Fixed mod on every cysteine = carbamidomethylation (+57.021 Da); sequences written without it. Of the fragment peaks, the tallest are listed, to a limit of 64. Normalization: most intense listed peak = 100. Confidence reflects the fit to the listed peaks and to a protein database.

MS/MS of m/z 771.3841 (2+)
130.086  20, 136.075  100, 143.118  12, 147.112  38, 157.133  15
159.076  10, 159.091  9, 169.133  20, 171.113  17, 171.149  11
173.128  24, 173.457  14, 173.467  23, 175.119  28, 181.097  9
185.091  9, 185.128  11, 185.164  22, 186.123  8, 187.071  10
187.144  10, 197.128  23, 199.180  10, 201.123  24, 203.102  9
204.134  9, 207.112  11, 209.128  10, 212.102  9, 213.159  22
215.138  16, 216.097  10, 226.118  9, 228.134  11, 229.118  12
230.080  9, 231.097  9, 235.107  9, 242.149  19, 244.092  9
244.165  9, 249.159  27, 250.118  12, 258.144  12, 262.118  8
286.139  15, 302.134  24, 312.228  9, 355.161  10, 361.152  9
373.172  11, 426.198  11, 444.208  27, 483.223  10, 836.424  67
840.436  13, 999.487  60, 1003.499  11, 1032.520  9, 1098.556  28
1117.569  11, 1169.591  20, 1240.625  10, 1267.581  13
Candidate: SDVAAVYPSIYNSR
Est. probability: 0.50
Not ruled out: SDVAAVYPSLYNSR 0.50
I/L variants: identical fragment masses.
Peak assignments under the best match: 136.075 = imm. Y, 175.119 = y_1, 242.149 = VAA internal, 286.139 = DVA internal, 302.134 = b_3, 355.161 = b_4-H2O, 373.172 = b_4, 426.198 = b_5-H2O, 444.208 = b_5, 836.424 = y_7, 999.487 = y_8, 1003.499 = b_10, 1098.556 = y_9, 1169.591 = y_10, 1240.625 = y_11

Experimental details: The digest was prepared with trypsin. Which instrument and fragmentation? Orbitrap Fusion and HCD.